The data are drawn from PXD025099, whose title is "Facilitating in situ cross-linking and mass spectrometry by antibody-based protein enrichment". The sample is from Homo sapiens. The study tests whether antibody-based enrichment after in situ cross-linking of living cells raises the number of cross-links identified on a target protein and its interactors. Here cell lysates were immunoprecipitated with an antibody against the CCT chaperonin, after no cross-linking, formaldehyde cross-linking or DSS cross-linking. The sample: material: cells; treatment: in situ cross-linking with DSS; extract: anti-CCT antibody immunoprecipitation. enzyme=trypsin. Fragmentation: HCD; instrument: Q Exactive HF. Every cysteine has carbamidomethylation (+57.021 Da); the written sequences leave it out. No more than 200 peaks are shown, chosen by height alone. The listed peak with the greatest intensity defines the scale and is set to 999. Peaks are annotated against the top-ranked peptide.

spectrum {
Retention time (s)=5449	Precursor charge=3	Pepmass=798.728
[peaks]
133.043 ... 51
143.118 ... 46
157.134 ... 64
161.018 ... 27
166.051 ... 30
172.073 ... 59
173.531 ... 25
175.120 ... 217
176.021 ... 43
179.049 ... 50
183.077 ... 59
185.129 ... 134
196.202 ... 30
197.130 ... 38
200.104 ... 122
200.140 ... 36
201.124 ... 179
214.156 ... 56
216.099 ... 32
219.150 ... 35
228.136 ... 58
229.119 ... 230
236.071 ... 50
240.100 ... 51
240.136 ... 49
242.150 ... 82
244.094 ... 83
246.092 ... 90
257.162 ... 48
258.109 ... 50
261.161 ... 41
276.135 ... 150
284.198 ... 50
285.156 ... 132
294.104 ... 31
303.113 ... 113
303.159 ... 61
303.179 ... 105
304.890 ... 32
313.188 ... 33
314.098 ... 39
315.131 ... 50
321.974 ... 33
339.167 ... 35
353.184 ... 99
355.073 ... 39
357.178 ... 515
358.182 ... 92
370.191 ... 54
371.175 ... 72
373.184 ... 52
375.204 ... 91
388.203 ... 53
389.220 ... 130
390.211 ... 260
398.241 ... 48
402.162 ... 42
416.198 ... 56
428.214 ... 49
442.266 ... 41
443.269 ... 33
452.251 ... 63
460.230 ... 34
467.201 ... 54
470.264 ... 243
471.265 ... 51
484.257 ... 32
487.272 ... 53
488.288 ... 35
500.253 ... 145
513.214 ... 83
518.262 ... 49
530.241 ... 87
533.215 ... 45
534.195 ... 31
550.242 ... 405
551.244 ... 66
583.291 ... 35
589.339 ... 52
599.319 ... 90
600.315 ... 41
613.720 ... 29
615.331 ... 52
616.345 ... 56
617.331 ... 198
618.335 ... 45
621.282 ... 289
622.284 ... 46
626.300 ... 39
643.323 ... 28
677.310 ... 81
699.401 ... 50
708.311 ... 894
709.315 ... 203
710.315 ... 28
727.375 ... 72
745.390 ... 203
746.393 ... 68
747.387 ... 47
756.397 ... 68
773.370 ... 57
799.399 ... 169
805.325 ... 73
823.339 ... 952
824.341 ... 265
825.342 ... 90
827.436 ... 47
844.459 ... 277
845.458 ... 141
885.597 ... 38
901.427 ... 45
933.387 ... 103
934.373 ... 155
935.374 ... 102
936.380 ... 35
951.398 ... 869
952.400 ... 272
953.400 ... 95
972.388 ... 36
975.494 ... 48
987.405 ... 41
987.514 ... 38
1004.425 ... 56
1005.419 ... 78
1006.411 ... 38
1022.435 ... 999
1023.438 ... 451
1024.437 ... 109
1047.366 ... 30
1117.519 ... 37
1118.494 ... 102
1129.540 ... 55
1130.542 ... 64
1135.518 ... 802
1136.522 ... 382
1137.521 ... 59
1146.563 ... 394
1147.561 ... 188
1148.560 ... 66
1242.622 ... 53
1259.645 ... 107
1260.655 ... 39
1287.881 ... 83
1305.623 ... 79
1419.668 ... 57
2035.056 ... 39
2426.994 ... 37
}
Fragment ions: 133.04 [immonium C(cam)], 157.13 [internal-LA-CO], 172.07 [internal-NG], 175.12 [y(1)], 185.13 [internal-LA], 200.10 [internal-AQ], 200.14 [internal-QV-CO], 201.12 [a(2)], 214.16 [internal-QL-CO], 216.10 [internal-SQ], 228.14 [internal-QV], 229.12 [b(2)], 240.10 [internal-EQ-H2O], 242.15 [internal-QL], 244.09 [internal-QD], 246.09 [internal-MN], 258.11 [internal-EQ], 261.16 [internal-LF], 276.14 [internal-FQ], 284.20 [internal-GIL], 285.16 [internal-NGI], 303.11 [internal-MNG], 303.18 [y(2)], 313.19 [internal-LAQ], 315.13 [internal-AQD], 339.17 [b(3)-H2O], 357.18 [b(3)], 358.18 [b(3) M+1], 373.18 [y(3)-NH3], 375.20 [internal-FQV], 389.22 [internal-QLF], 390.21 [y(3)], 398.24 [internal-NGIL], 402.16 [internal-AQDS], 416.20 [internal-MNGI], 428.21 [internal-LAQD], 442.27 [a(4)], 452.25 [b(4)-H2O], 467.20 [y(8)-H2O^2], 470.26 [b(4)], 471.27 [b(4) M+1], 488.29 [internal-LFQV], 518.26 [internal-EQLF], 533.22 [y(4)-NH3], 550.24 [y(4)], 551.24 [y(4) M+1], 589.34 [a(5)], 599.32 [b(5)-H2O], 617.33 [b(5)], 618.34 [b(5) M+1], 621.28 [y(5)], 622.28 [y(5) M+1], 708.31 [y(6)], 709.32 [y(6) M+1], 710.32 [y(6) M+2], 727.38 [b(6)-H2O], 745.39 [b(6)], 746.39 [b(6) M+1], 805.33 [y(7)-H2O], 823.34 [y(7)], 824.34 [y(7) M+1], 825.34 [y(7) M+2], 827.44 [b(7)-NH3], 844.46 [b(7)], 845.46 [b(7) M+1], 933.39 [y(8)-H2O], 934.37 [y(8)-NH3], 935.37 [y(8)-NH3 M+1], 936.38 [y(8)-NH3 M+2], 951.40 [y(8)], 952.40 [y(8) M+1], 953.40 [y(8) M+2], 975.49 [b(8)], 1004.43 [y(9)-H2O], 1022.44 [y(9)], 1023.44 [y(9) M+1], 1024.44 [y(9) M+2], 1117.52 [y(10)-H2O], 1118.49 [y(10)-NH3], 1129.54 [b(10)-NH3], 1130.54 [b(10)-NH3 M+1], 1135.52 [y(10)], 1136.52 [y(10) M+1], 1137.52 [y(10) M+2], 1146.56 [b(10)], 1147.56 [b(10) M+1], 1148.56 [b(10) M+2], 1242.62 [b(11)-NH3], 1259.65 [b(11)], 1260.66 [b(11) M+1], 1305.62 [y(12)], 1419.67 [y(13)]
Ranking: {"VEQLFQVMNGILAQDSACSQR": "secure, 99%"}
Formula: C100H164N30O34S2
Calculated mass: 2393.1468 Da
Bonds covered: 19 of 20
Protein's organism: Homo sapiens
Neutral mass: 2393.162 Da
Order taken from the database: V1-E2